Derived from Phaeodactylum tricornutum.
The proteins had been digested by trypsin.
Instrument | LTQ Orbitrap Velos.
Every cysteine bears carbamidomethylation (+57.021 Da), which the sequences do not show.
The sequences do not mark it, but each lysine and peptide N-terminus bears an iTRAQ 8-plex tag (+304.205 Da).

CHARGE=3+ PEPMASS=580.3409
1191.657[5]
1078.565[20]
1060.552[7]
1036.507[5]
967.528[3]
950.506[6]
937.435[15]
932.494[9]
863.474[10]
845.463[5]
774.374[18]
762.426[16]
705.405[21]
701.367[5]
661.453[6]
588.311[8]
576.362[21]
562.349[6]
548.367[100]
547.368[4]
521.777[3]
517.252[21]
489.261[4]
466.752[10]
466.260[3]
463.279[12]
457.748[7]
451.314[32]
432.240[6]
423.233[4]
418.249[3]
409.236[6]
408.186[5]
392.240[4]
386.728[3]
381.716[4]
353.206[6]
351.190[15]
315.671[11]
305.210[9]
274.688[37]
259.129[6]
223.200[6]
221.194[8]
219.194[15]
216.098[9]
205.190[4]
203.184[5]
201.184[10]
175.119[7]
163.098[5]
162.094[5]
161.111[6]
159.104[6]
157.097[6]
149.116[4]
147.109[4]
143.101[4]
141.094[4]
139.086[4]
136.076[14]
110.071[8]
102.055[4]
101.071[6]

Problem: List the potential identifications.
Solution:
1. SALEGTSQLPK (confidence 0.99)

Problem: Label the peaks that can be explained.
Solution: 101.071: imm. Q | 102.055: imm. E | 216.098: internal-SQ | 274.688: y2^2 | 305.210: intact tag | 392.240: b1 | 451.314: y1 | 463.279: b2 | 548.367: y2 | 576.362: b3 | 661.453: y3 | 705.405: b4 | 762.426: b5 | 845.463: b6-H2O | 863.474: b6 | 932.494: b7-H2O | 950.506: b7 | 1060.552: b8-H2O | 1078.565: b8 | 1191.657: b9